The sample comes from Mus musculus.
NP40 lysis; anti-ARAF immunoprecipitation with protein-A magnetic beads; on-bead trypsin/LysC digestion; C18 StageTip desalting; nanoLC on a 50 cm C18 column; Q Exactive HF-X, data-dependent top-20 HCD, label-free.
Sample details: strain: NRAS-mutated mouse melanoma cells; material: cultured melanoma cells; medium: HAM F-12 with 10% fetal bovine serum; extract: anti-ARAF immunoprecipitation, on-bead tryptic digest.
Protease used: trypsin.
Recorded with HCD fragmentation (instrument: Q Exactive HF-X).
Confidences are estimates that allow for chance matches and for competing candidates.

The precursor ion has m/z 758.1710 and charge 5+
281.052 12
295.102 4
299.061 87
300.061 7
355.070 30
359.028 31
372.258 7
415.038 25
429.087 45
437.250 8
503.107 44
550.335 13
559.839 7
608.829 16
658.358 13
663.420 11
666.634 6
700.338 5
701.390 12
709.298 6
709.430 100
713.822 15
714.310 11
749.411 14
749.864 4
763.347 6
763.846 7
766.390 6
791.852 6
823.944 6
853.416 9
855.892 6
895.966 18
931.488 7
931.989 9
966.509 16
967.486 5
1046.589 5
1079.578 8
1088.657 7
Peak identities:
y9 1088.657
y12(2+) 701.390
y15(2+) 823.944
y17(2+) 895.966
y18(2+) 931.488
b15(2+) 713.822
b16(2+) 763.347
b17(2+) 791.852
b18(2+) 855.892
b23(3+) 714.310
b16(2+) 13C 763.846
y18(2+) 13C 931.989
ID: NRGSGFGHNGVDGNGVGQSQAGSGSTPSEPHPVLEKLR
Probability correct: 60%
Other contenders: none
Neutral mass: 3785.819 Da